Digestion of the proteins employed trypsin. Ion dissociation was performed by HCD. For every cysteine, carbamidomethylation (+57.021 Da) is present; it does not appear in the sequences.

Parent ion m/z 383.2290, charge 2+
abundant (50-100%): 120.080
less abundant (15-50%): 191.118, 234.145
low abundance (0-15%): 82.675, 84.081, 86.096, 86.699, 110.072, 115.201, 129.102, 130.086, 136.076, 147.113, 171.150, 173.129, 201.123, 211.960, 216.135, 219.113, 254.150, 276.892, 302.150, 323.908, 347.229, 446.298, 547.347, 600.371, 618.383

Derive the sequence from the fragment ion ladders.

Converting the precursor at m/z 383.2290 (2+) to neutral mass gives 764.443 Da.

y series, reading in from the C-terminus, initial value water plus a proton (19.018):
y1 147.113: +128.095 = K
y2 234.145: +87.032 = S
y3 347.229: +113.084 = L/I
y4 446.298: +99.069 = V
y5 547.347: +101.049 = T
y6 618.383: +71.036 = A
From the last y ion to the intact peptide (MH+): 147.07 = F

Sequence matched: FATVISK (theoretical mass 764.443 Da). The mass differences alone cannot distinguish L from I.

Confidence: 0.99
Fragment ions:
Imm-F: 120.080
a2: 191.118
y2: 234.145
y3: 347.229
y5: 547.347
y6: 618.383
y1-H2O: 129.102
Imm-L/I: 86.096
b2: 219.113
internal TV-CO: 173.129
internal TV: 201.123
y1: 147.113
y4: 446.298
Imm-K-NH3: 84.081
y2-H2O: 216.135
y6-H2O: 600.371
y1-NH3: 130.086
b3-H2O: 302.150